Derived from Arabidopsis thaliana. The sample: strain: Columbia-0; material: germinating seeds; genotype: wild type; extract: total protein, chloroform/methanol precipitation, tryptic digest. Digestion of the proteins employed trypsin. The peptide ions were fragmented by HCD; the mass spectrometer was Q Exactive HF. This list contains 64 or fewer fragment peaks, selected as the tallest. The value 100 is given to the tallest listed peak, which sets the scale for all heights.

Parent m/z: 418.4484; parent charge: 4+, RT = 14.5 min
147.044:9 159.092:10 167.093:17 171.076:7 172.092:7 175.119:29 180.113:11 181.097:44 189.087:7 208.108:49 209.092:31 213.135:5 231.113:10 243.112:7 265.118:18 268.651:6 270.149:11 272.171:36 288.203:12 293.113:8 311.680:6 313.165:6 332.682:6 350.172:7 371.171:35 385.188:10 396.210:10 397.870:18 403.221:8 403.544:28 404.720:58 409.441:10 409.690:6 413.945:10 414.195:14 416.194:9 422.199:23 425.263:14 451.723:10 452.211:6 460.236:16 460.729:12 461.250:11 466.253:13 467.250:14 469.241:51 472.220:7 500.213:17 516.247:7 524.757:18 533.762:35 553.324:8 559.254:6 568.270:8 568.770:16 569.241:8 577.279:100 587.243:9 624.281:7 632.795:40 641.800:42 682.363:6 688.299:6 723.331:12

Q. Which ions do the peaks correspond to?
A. 577.279 is y8 2+, 404.720 is y5 2+, 469.241 is y6 2+, 208.108 is b2-H2O, 641.800 is y9 2+, 632.795 is y9-H2O 2+, 272.171 is y2, 533.762 is y7 2+, 371.171 is b3-H2O, 209.092 is b2-NH3, 175.119 is y1, 524.757 is y7-H2O 2+, 265.118 is internal-YE-CO, 500.213 is b4-H2O, 568.770 is y8-NH3 2+, 460.236 is y6-H2O 2+, 414.195 is parent-H2O 4+ M+1, 466.253 is y3, 460.729 is y6-NH3 2+, 723.331 is y10 2+, 270.149 is y5 3+, 413.945 is parent-H2O 4+, 396.210 is y5-NH3 2+, 385.188 is y8 3+, 159.092 is immonium W, 587.243 is b5-H2O, 568.270 is y8-H2O 2+, 293.113 is internal-YE, 311.680 is y4 2+, 313.165 is y6 3+

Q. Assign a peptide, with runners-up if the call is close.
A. {"QPYESEEWRH(cam)PR": "90%"}

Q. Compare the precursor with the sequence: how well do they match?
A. Against the calculated m/z of 418.4472, the error is +2.9 ppm.

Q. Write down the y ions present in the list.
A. y1, y2, y3, y4, y5, y6, y7, y8, y9 and y10.

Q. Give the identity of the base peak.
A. Ion: y8 2+. m/z: 577.279. Corresponds to the last 8 residues (SEEWRHPR), charge 2+.

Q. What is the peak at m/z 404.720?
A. Ion y5 2+ is the peak at m/z 404.720: the last 5 residues (WRHPR), charge 2+.